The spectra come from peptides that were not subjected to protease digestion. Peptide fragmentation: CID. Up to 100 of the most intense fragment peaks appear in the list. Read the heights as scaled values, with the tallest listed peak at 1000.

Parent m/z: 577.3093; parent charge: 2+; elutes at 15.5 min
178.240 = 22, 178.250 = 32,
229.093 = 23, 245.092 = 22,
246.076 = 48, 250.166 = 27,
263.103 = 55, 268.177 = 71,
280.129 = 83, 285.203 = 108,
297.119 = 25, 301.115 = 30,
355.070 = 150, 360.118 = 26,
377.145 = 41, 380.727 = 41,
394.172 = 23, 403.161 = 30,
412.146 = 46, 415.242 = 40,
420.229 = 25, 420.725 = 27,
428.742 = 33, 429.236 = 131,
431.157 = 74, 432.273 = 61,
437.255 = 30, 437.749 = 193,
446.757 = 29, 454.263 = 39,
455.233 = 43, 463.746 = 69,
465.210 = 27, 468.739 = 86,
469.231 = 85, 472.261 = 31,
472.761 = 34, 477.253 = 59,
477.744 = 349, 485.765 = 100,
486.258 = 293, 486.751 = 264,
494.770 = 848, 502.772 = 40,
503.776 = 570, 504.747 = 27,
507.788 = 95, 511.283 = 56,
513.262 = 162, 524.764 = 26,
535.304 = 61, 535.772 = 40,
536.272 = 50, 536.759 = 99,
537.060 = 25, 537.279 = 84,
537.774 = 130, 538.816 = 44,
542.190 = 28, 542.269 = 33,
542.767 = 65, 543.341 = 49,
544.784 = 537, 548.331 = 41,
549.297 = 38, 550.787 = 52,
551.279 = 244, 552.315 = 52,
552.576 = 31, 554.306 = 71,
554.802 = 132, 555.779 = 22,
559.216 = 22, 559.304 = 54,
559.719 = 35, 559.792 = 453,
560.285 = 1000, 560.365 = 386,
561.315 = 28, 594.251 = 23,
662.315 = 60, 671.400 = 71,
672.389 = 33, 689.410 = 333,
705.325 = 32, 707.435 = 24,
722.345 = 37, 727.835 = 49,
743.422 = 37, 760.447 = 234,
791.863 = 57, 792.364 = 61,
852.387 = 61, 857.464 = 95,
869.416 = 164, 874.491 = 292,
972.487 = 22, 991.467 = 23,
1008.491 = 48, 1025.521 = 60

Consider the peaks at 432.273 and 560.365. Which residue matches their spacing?
A gap of 128.092 fits lysine (K), residue mass 128.095.

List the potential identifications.
KRFKEANNF
Conf.: confident

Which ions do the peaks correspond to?
494.770 -> b(8)++; 560.365 -> b(4)+; 689.410 -> b(5)+; 486.258 -> b(8)-NH3++; 874.491 -> b(7)+; 760.447 -> b(6)+; 437.749 -> b(7)++; 869.416 -> y(7)+; 513.262 -> y(8)++; 429.236 -> b(7)-NH3++; 285.203 -> b(2)+; 485.765 -> b(8)-H2O++; 857.464 -> b(7)-NH3+; 280.129 -> y(2)+; 268.177 -> b(2)-NH3+; 671.400 -> b(5)-H2O+; 852.387 -> y(7)-NH3+; 432.273 -> b(3)+; 1025.521 -> y(8)+; 263.103 -> y(2)-NH3+; 543.341 -> b(4)-NH3+; 1008.491 -> y(8)-NH3+; 377.145 -> y(3)-NH3+; 380.727 -> b(6)++; 415.242 -> b(3)-NH3+; 743.422 -> b(6)-NH3+; 722.345 -> y(6)+; 428.742 -> b(7)-H2O++; 672.389 -> b(5)-NH3+; 705.325 -> y(6)-NH3+; 561.315 -> internal RFKE; 465.210 -> y(4)+; 504.747 -> y(8)-NH3++; 594.251 -> y(5)+; 229.093 -> internal NN; 394.172 -> y(3)+

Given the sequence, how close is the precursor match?
theoretical_mz=577.3093; error=0.0 ppm.

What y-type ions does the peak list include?
y2, y3, y4, y5, y6, y7 and y8.

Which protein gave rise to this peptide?
Large ribosomal subunit protein uL30 (RPL7, P18124), residues 199 to 207.

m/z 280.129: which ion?
You are looking at y(2)+ at m/z 280.129, which corresponds to the last 2 residues (NF), charge 1+.